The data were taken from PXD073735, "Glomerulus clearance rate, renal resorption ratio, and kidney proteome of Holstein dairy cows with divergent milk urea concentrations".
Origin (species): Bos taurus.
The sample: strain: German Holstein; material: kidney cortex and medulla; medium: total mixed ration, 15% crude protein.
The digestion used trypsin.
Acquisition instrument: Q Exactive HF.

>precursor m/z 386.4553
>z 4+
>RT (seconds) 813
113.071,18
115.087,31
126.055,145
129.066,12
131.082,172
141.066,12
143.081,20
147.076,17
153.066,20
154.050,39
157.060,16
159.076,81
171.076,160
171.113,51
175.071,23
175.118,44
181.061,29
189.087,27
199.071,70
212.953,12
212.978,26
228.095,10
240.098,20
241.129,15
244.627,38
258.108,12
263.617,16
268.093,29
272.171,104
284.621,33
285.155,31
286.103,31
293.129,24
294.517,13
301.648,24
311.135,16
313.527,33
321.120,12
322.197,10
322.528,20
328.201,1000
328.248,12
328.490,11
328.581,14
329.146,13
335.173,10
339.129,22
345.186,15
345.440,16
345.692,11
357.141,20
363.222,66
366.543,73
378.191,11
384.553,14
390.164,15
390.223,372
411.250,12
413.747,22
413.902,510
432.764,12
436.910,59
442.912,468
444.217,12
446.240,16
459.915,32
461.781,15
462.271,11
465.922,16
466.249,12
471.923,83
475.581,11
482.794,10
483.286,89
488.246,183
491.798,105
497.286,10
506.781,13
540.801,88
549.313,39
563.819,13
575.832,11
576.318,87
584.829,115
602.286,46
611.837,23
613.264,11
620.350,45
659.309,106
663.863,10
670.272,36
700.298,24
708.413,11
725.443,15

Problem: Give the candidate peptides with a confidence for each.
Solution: ESSAADTRPTVRPR 0.99

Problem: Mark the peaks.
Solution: 115.087: int. AA-CO; 131.082: int. SA-CO; 141.066: int. SA-H2O; 143.081: int. AA; 147.076: int. SS-CO; 157.060: int. SS-H2O; 159.076: int. SA; 175.071: int. SS; 175.118: y1; 189.087: a2; 199.071: b2-H2O; 258.108: int. AAD; 272.171: y2; 286.103: b3-H2O; 294.517: y7³⁺; 328.201: y8³⁺; 357.141: b4-H2O; 363.222: y6²⁺; 366.543: y9³⁺; 390.223: y10³⁺; 411.250: y3-NH3; 413.902: y11³⁺; 432.764: y7-NH3²⁺; 442.912: y12³⁺; 444.217: int. ADTR; 471.923: y13³⁺; 482.794: y8-H2O²⁺; 483.286: y8-NH3²⁺; 491.798: y8²⁺; 540.801: y9-NH3²⁺; 549.313: y9²⁺; 576.318: y10-NH3²⁺; 584.829: y10²⁺; 611.837: y11-NH3²⁺; 620.350: y11²⁺; 663.863: y12²⁺; 708.413: y6-NH3; 725.443: y6
Likely interfering peptide: LGNPTDR (2+, m/z 386.70): 171.113: b2; 285.155: b3; 488.246: y4; 602.286: y5; 659.309: y6